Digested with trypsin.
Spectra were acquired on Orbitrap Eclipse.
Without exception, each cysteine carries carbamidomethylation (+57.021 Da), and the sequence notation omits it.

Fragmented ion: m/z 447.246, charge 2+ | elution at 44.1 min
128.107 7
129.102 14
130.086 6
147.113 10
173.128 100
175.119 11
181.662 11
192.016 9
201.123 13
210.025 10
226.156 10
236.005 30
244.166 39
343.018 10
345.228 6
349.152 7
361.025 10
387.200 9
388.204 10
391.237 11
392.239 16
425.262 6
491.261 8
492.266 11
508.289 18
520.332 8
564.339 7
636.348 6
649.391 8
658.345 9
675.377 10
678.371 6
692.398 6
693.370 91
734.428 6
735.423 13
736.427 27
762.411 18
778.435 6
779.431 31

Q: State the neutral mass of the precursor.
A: 892.477 Da, where the mass equals 2 times (m/z − 1.00728).

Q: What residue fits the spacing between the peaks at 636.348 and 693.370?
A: The residue mass of glycine (G) is 57.021, which matches the gap of 57.022.

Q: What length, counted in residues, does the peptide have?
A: 8 amino acid residues.

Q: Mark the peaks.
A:
- 175.119: y1
- 345.228: y3
- 508.289: y4
- 636.348: y5
- 693.370: y6
- 201.123: b2
- 491.261: y4-NH3
- 173.128: a2
- 349.152: internal-GQY

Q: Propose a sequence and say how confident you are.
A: SIGQYVAR (very high, 99%)

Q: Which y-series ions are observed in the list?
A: y1, y3, y4, y5 and y6.